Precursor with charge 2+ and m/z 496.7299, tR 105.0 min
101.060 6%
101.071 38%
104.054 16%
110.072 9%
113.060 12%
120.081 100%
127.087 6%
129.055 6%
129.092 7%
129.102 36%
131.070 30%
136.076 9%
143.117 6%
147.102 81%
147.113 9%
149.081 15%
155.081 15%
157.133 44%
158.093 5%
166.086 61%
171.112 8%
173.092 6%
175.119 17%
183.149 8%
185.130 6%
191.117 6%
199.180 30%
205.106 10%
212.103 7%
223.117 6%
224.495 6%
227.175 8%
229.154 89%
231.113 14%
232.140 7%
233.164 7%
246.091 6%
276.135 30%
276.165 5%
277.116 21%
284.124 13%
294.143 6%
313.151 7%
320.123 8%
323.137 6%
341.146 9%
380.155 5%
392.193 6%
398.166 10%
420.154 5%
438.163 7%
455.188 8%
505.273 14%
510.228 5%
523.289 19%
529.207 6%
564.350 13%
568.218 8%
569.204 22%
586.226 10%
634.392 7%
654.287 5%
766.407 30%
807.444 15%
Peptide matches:
  GPGENMIQF, probability 0.99
Theoretical neutral mass: 991.4433 Da; Cleavages seen: 7 of 8; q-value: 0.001; Protein match: Flagellar associated protein (CHLRE_12g536600v5, A0A2K3D574); Position in protein: 399-407; Organism: Chlamydomonas reinhardtii; Observed mass: 991.445 Da; Peptide ends: one end was not made by the enzyme; Order taken from the database: G1-P2
Explained peaks:
101.071	Q immonium
104.054	M immonium
120.081	F immonium
127.087	a2
155.081	b2
166.086	y1
212.103	b3
276.135	y2-H2O
277.116	y2-NH3
284.124	internal-PGE
294.143	y2
313.151	a4
323.137	b4-H2O
341.146	b4
398.166	internal-PGEN
438.163	b5-NH3
455.188	b5
529.207	internal-PGENM
568.218	b6-H2O
569.204	b6-NH3
586.226	b6

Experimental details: Sample organism: Chlamydomonas reinhardtii. Conditions of this sample: strain: 21gr (CC-1690, mt+); genotype: wild type; material: cilia. Proteins were digested with trypsin. Spectra were recorded on Q Exactive HF using HCD fragmentation.